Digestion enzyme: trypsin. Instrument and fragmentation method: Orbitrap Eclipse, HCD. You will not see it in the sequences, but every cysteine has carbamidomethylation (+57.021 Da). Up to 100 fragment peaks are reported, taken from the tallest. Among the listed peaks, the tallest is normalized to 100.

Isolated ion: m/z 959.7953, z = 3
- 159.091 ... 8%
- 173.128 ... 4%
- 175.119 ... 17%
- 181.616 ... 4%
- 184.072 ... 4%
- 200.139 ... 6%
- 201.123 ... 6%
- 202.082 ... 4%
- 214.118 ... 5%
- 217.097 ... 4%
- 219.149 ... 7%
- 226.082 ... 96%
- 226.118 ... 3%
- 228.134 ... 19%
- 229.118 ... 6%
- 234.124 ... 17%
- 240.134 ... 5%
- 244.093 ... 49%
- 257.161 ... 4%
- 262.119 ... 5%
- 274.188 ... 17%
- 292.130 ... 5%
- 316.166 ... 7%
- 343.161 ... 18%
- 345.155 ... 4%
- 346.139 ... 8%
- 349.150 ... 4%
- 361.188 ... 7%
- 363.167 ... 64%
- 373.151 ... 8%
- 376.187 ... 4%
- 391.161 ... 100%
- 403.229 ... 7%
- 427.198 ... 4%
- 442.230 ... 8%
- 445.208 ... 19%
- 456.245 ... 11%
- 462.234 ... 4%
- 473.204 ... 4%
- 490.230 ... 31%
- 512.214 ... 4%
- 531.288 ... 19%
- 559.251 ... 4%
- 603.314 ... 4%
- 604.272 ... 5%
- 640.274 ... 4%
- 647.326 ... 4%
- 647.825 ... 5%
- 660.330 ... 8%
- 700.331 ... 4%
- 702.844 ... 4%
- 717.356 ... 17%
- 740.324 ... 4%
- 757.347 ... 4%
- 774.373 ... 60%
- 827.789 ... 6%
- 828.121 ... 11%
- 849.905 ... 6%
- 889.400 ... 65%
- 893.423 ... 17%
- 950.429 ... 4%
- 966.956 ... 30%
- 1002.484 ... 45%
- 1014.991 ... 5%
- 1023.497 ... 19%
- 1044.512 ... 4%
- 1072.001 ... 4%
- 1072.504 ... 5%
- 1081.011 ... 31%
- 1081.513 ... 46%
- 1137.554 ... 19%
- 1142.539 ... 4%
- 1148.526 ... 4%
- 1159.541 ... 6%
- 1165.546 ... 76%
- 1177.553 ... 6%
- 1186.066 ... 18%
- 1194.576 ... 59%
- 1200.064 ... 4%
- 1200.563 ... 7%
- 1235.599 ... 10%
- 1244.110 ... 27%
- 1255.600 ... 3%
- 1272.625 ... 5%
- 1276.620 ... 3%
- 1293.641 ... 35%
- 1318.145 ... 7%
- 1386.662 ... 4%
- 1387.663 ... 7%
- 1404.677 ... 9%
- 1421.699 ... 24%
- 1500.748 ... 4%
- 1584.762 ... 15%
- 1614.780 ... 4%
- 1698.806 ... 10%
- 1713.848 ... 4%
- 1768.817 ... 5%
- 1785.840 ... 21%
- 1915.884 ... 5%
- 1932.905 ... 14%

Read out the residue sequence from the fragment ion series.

Precursor (3+) at m/z 959.7953: neutral mass 2876.364 Da.

We read the y series from the C-terminus, starting from water plus a proton (19.018):
y1 175.119: +156.101 = R
y2 274.188: +99.069 = V
y3 403.229: +129.041 = E
y4 531.288: +128.059 = Q
y5 660.330: +129.042 = E
y6 774.373: +114.043 = N
y7 889.400: +115.027 = D
y8 1002.484: +113.084 = L/I
y9 1165.546: +163.062 = Y
y10 1293.641: +128.095 = K
y11 1421.699: +128.058 = Q
y13 1698.806: +277.107 = tentatively N + Y, order unknown
y14 1785.840: +87.034 = S
y15 1932.905: +147.065 = F
Subtract the last y ion from the whole peptide (MH+): 944.47 = residues not identified by this step

Series: b; read from: N-terminus; start: a proton (1.007):
b2 244.093: +243.086 = tentatively D + Q, or E + N, or G + W, order unknown
b3 391.161: +147.068 = F
b4 490.230: +99.069 = V
b5 604.272: +114.042 = N
b6 717.356: +113.084 = L/I

Given the precursor mass, the b ion at 717.356 and the y ion at 1932.905 break bonds that are 228.12 apart: tentatively D + L/I, or E + V, order unknown

Putting the steps together: [gap 243.086]FVNL[gap 228.12]FS[gap 277.107]QKYLDNEQEVR. This is not a full sequence. Read L as L or I.

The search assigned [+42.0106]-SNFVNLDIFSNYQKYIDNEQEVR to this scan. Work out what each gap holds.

243.086 Da is [+42.0106]-SN, whose residues add up to 243.086.
228.12 Da is DI, whose residues add up to 228.111.
277.107 Da is NY, whose residues add up to 277.106.
Its calculated mass is 2876.362 Da, and the precursor gives 2876.364.

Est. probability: 99%
Ion assignments: y1 at 175.119, int(SN-H2O) at 184.072, int(NL-CO) at 200.139, int(LD-CO) at 201.123, int(SN) at 202.082, int(VN) at 214.118, b2-H2O at 226.082, int(NL) at 228.134, int(LD) at 229.118, int(NF-CO) at 234.124, b2 at 244.093, y2-NH3 at 257.161, int(NF) at 262.119, y2 at 274.188, int(YQ) at 292.130, int(NLD) at 343.161, int(FSN) at 349.150, int(NFV) at 361.188, a3 at 363.167, b3-H2O at 373.151, int(DIF) at 376.187, b3 at 391.161, y3 at 403.229, int(VNLD) at 442.230, y7++ at 445.208, int(NLDI) at 456.245, a4 at 462.234, b4-NH3 at 473.204, b4 at 490.230, int(FSNY) at 512.214, y4 at 531.288, b5 at 604.272, y10++ at 647.326, y10++ M+1 at 647.825, y5 at 660.330, b6-NH3 at 700.331, y11-NH3++ at 702.844, b6 at 717.356, y6-NH3 at 757.347, y6 at 774.373, y13++ at 849.905, y7 at 889.400, y14++ at 893.423, y15++ at 966.956, y8 at 1002.484, y16-NH3++ at 1014.991, y16++ at 1023.497, y17-H2O++ at 1072.001, y17-NH3++ at 1072.504, y17++ at 1081.011, y17++ M+1 at 1081.513, y18++ at 1137.554, y9-NH3 at 1148.526, y9 at 1165.546, y19-NH3++ at 1186.066, y19++ at 1194.576, y20-NH3++ at 1235.599, y20++ at 1244.110, y10-NH3 at 1276.620, y10 at 1293.641, y11-NH3 at 1404.677, y11 at 1421.699, y13 at 1698.806, y14-NH3 at 1768.817, y14 at 1785.840, y15-NH3 at 1915.884, y15 at 1932.905